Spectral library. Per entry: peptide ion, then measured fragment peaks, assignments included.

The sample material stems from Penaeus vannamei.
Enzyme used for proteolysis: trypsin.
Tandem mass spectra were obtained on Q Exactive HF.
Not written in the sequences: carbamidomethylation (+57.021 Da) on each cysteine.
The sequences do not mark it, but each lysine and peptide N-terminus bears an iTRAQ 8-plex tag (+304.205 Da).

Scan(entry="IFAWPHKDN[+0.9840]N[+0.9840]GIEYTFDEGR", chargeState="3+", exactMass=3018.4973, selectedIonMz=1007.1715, peak_list={110.0717: (352, "H immonium"), 130.0654: 107, 136.0759: (432, "Y immonium"), 138.0557: 126, 139.0863: 171, 141.0931: 239, 143.0989: 298, 143.1104: 124, 145.0996: 518, 147.1100: 204, 149.1165: 159, 157.0969: 150, 159.0914: (263, "W immonium"), 163.1109: 222, 175.1193: (330, "y1"), 183.1492: 107, 201.1821: 800, 203.1835: 296, 204.0864: 118, 205.1908: 174, 219.1923: 598, 221.1944: 294, 223.2013: 166, 232.1400: (302, "y2"), 253.0796: 305, 261.1261: 134, 279.1334: 231, 305.2088: 506, 323.2169: 205, 361.1829: (586, "y3"), 387.1506: 202, 390.3006: (143, "a1"), 404.2770: 171, 418.2938: (1000, "b1"), 423.2258: 191, 433.2650: 120, 451.3150: 366, 555.2396: 109, 565.3614: (288, "b2"), 580.3365: 166, 631.2955: 160, 636.4012: (471, "b3"), 673.3431: 132, 679.4102: 223, 774.3914: 121, 794.4887: (149, "a4"), 802.4712: (114, "b8²⁺"), 822.4805: (277, "b4"), 859.9803: (204, "b9²⁺"), 887.3864: (120, "y7"), 897.4661: 122, 917.4905: (162, "b10²⁺"), 987.4517: 116, 1004.4424: 425, 1012.5042: (111, "internal PHKDN[+0.9840]N[+0.9840]"), 1099.5239: (199, "y16²⁺"), 1132.5757: 203, 1186.5367: (622, "y10"), 1239.6071: 269, 1301.5807: (543, "y11"), 1318.6721: 120, 1358.1372: 111, 1358.6620: 171, 1416.5989: (171, "y12")})
P(correct): 99%